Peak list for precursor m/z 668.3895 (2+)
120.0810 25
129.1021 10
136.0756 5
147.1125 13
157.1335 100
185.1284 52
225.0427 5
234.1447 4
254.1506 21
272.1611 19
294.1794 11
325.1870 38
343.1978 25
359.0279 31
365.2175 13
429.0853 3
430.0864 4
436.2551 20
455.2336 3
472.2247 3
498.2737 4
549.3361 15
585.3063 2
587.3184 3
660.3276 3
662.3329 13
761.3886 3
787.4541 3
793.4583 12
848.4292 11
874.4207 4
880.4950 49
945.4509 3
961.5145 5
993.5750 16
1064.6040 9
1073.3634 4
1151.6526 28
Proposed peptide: AISAISMLLAAFK (confidence 99%)
PTMs: none; Molecular formula: C62H106N14O16S; Precursor error: +0.9 ppm; Bonds covered: 10 of 12; Taxon: Caenorhabditis elegans
Labelled peaks:
120.0810	imm(F)
129.1021	y1-H2O
147.1125	y1
157.1335	a2
185.1284	b2
254.1506	b3-H2O
272.1611	b3
294.1794	y2
325.1870	b4-H2O
343.1978	b4
365.2175	y3
436.2551	y4
549.3361	y5
793.4583	y7
880.4950	y8
993.5750	y9
1064.6040	y10
1151.6526	y11

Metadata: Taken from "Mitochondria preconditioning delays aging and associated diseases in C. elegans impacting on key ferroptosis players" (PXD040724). The sample originates from Caenorhabditis elegans. The study asks whether mild iron depletion, through frataxin silencing or the iron chelator bipyridine, protects C. elegans against hypoxia-, age- and proteotoxicity-induced neuromuscular decline, possibly by counteracting ferroptosis. Proteomics of worm lysates was used to examine the mechanism. The sample: material: whole worms; extract: tryptic digest of worm lysate. Cleaved with trypsin. The spectra were recorded on Q Exactive.